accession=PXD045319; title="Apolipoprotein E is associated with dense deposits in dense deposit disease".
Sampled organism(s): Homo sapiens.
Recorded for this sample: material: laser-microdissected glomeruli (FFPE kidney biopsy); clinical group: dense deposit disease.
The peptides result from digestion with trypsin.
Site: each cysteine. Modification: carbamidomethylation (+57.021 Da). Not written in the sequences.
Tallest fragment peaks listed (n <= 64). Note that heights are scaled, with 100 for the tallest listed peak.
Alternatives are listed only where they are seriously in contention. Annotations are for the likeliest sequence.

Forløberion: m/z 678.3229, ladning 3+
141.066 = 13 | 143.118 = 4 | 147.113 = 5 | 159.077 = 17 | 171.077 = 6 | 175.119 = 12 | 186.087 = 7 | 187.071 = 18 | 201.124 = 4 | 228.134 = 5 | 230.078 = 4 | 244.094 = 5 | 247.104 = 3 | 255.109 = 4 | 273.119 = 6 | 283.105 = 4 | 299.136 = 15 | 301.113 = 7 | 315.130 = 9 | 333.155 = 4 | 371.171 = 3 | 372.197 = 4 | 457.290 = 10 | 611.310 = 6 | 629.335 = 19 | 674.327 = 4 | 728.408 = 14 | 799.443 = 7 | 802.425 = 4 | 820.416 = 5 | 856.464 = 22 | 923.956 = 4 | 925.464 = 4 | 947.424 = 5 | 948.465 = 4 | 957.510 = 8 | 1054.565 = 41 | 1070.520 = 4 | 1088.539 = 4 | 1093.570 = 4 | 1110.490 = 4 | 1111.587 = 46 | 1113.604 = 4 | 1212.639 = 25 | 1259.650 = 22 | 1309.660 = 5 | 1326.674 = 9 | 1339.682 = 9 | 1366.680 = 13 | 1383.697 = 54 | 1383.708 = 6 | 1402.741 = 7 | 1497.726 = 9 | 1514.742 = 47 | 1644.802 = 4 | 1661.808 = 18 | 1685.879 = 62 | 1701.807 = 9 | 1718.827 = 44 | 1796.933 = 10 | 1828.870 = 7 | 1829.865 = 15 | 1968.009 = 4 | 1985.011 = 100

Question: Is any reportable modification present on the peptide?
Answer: No modification to report.

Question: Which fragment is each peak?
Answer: 147.113 is y(1); 159.077 is a(2); 186.087 is QG internal; 187.071 is b(2); 228.134 is GAV internal; 255.109 is GNT-H2O internal; 273.119 is GNT internal; 315.130 is b(3); 333.155 is QGF internal; 457.290 is y(4); 629.335 is y(6); 728.408 is y(7); 799.443 is y(8); 856.464 is y(9); 923.956 is y(19) 2+; 957.510 is y(10); 1054.565 is y(11); 1093.570 is y(12)-H2O; 1111.587 is y(12); 1212.639 is y(13); 1309.660 is y(14)-NH3; 1326.674 is y(14); 1366.680 is y(15)-NH3; 1383.697 is y(15); 1497.726 is y(16)-NH3; 1514.742 is y(16); 1661.808 is y(17); 1701.807 is y(18)-NH3; 1718.827 is y(18); 1828.870 is y(19)-H2O; 1829.865 is y(19)-NH3

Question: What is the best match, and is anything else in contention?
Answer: GEQGFMGNTGPTGAVGDRGPK, 0.99

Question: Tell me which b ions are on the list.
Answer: b2 and b3.

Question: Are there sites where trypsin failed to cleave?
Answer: 1 missed: after R18.

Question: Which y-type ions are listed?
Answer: y1, y4, y6, y7, y8, y9, y10, y11, y12, y13, y14, y15, y16, y17, y18 and y19.